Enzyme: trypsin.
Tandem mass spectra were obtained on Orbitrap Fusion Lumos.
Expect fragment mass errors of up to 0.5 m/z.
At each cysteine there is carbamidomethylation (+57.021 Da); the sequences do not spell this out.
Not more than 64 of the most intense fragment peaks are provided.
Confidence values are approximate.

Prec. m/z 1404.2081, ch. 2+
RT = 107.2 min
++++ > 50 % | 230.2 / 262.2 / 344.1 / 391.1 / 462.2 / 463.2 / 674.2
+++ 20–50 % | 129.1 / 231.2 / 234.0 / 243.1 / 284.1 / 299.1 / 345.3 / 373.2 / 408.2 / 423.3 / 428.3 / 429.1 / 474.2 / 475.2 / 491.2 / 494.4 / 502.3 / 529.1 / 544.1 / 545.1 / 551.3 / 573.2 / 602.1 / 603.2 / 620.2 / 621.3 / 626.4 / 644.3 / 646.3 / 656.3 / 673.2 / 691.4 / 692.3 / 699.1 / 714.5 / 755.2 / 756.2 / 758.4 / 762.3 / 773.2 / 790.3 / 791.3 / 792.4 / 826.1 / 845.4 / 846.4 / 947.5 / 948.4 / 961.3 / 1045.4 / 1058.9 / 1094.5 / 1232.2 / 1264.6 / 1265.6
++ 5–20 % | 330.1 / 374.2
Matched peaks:
423.3 → y3 +YLK
791.3 → y7
947.5 → y8 +R
1094.5 → y19²⁺
230.2 → b2 +TQ
344.1 → b3 +N
491.2 → b4 +F
620.2 → b5 +E
691.4 → b6 +A
790.3 → b7 +V
129.1 → y1-H2O
243.1 → y2-NH3
474.2 → b4-NH3
602.1 → b5-H2O
603.2 → b5-NH3
673.2 → b6-H2O
674.2 → b6-NH3
773.2 → b7-NH3
762.3 → a7
961.3 → a9
1264.6 → y11 or b11-NH3
692.3 → b6 iso1
792.4 → y7 iso1
Top hit: TQNFEAVAQYQ[Deamidated]FDFGLRPSIAYLK
Confidence: tentative
Lower-ranked matches: TQNFEAVAQ[Deamidated]YQFDFGLRPSIAYLK [doubtful]; TQNFEAVAQYQFDFGLRPSIAYLK selected as M+1 [doubtful]
Observed mass: 2806.402 Da